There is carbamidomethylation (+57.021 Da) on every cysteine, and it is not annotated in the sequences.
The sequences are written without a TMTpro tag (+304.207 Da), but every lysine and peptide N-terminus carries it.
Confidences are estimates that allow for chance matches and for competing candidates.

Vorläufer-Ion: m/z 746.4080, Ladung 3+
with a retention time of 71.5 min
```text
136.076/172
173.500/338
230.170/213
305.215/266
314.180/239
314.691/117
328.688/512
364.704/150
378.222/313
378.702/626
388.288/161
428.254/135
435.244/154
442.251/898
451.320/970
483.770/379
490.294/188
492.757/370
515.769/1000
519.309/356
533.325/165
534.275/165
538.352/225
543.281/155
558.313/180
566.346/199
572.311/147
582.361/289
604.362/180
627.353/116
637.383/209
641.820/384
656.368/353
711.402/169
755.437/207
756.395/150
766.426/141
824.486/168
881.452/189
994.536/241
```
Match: ANHEIDTNTLLEMK
Posterior probability: 99%
Modified residues: only the fixed ones; Elemental formula: C84[13C]14H163N21[15N]4O31S; Calculated monoisotopic mass: 2236.2019 Da; Bond coverage: 10 of 13; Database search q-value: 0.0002; Observed mass: 2236.202 Da; Residues whose order the peaks leave open: A1-N2, N8-L10
Annotated peaks: 305.215 [cleaved tag]; 314.180 [b3^2+]; 378.702 [b4^2+]; 435.244 [b5^2+]; 451.320 [y1]; 490.294 [b2]; 492.757 [b6^2+]; 534.275 [b7-18^2+]; 543.281 [b7^2+]; 582.361 [y2]; 627.353 [b3]; 641.820 [b9-18^2+]; 711.402 [y3]; 756.395 [b4]; 824.486 [y4]
Probable second peptide in the scan: VDHVQM[Oxidation]IVLDEADK, 3+, precursor 746.08. Ions: 519.309 [b2]; 566.346 [y2]; 637.383 [y3]; 656.368 [b3]; 755.437 [b4]; 766.426 [y4]; 881.452 [y5]; 994.536 [y6]

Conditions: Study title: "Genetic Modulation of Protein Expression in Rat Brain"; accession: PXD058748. Material from Rattus norvegicus was analysed. The sample: material: whole brain. Protease: trypsin. Tandem mass spectra were obtained on Orbitrap Fusion by means of HCD fragmentation.